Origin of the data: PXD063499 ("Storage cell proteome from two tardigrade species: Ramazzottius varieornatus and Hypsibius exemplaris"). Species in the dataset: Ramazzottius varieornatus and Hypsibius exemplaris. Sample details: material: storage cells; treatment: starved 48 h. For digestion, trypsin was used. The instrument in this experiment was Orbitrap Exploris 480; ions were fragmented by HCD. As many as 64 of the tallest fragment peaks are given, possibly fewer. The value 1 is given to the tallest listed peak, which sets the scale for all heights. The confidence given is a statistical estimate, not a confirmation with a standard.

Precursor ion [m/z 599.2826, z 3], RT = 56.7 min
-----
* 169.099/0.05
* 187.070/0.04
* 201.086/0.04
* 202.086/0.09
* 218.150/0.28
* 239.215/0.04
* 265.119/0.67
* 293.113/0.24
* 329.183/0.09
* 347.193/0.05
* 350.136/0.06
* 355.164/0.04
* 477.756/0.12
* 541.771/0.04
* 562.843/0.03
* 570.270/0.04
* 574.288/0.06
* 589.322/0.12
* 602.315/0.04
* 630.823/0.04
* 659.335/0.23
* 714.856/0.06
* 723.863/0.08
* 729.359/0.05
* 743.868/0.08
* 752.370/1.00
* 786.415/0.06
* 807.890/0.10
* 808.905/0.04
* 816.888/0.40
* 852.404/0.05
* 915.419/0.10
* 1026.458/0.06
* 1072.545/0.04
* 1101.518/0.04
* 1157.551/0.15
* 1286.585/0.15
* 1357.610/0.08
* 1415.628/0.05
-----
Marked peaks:
218.150,y2 +AK
347.193,y3 +E
589.322,y5 +LE
574.288,y10++
630.823,y11++ +L
659.335,y12++ +G
723.863,y13++ +E
752.370,y14++ +G
816.888,y15++ +E
293.113,b2 +YE
350.136,b3 +G
329.183,y3-H2O
714.856,y13-H2O++
743.868,y14-NH3++
807.890,y15-H2O++
265.119,a2
187.070,int(EG)
201.086,int(AE)
Best candidate: YEGEGLSRAEDLEEAK (prob. 0.99)
PTMs: none
Theoretical neutral mass: 1794.8272 Da
Explained intensity: 73%
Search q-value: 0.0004
Order not fixed by the main ion series: S7-D11, L12-E13, A15-K16